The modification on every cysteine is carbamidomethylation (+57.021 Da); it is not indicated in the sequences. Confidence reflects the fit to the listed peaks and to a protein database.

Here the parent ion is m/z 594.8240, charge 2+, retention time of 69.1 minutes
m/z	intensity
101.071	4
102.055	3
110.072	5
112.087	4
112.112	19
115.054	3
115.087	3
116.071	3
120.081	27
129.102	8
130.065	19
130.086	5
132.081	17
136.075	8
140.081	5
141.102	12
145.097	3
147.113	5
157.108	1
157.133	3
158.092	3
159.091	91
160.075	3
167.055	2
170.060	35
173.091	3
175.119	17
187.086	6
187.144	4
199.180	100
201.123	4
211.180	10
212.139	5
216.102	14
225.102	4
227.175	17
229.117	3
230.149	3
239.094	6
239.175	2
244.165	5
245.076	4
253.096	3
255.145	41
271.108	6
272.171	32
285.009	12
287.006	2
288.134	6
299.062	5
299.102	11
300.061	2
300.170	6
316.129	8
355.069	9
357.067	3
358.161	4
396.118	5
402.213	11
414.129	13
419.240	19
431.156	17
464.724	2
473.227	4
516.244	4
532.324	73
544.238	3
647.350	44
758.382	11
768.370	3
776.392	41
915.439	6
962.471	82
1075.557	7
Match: IIWEDIFPR
Probability correct: 0.99
Could also be: none
Modified residues: none
Elemental formula: C58H85N13O14
Calculated mass: 1187.6339 Da
Share of listed intensity explained: 69%
Backbone bonds with an ion: 8 of 8
From protein: Glycogen debranching enzyme (Agl, F8VPN4)
Taxon: Mus musculus
Precursor neutral mass: 1187.633 Da
Order not fixed by the main ion series: none
Explained peaks:
ion	m/z
y1	175.119
y2	272.171
y3	419.240
y4	532.324
y5	647.350
y6	776.392
y7	962.471
y8	1075.557
b2	227.175
y1-H2O	157.108
y1-NH3	158.092
y2-NH3	255.145
y3-NH3	402.213
y6-H2O	758.382
y7-NH3++	473.227
a2	199.180
internal DI-CO	201.123
internal DI	229.117
internal ED	245.076
internal WE-CO	288.134
internal IW	300.170
internal WE	316.129
internal EDI	358.161
internal WED	431.156
internal IWED	544.238
Imm-E	102.055
Imm-R-NH3	112.087
Imm-F	120.081
Imm-W	159.091

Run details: The sample was prepared from Mus musculus. Sample conditions: strain: mdxmTR; material: skeletal muscle. The protein sample was treated with trypsin for digestion. Data were collected on Q Exactive.